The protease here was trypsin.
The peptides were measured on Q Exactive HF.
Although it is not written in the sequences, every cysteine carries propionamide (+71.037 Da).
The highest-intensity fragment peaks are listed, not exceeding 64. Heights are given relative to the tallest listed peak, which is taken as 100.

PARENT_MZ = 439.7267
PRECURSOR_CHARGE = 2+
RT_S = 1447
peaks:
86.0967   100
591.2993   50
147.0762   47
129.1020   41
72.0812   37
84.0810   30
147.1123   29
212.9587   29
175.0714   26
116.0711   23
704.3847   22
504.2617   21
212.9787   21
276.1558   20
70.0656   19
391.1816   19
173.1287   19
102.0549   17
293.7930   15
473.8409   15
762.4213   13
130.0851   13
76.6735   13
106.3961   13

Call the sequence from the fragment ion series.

The precursor appears at m/z 439.7267 with charge 2+; its neutral mass is 877.439 Da.

Beginning at water plus a proton (19.018), read the y ions from the C-terminus:
y1 147.1123: +128.0945 = K
y2 276.1558: +129.0435 = E
y? 591.2993: +315.1435 = a stretch that the mass alone does not identify
y? 704.3847: +113.0854 = L/I
Interval from the last y ion to the full peptide (MH+): 174.06 = tentatively C(+71.04), or S + S

Result: <174.06>L<315.1435>EK, incomplete where a mass is shown. I and L are not distinguished.

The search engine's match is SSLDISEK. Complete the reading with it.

SS accounts for the 174.06 gap (calc. 174.064).
DIS accounts for the 315.1435 gap (calc. 315.143).
Peptide mass: 877.439 Da (calculated).

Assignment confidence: 98%
Assignments: y1 (147.1123), y2 (276.1558), y5 (591.2993), y6 (704.3847), b2 (175.0714), y1-H2O (129.1020), y1-NH3 (130.0851), a2 (147.0762), imm(K-NH3) (84.0810), imm(L/I) (86.0967), imm(E) (102.0549)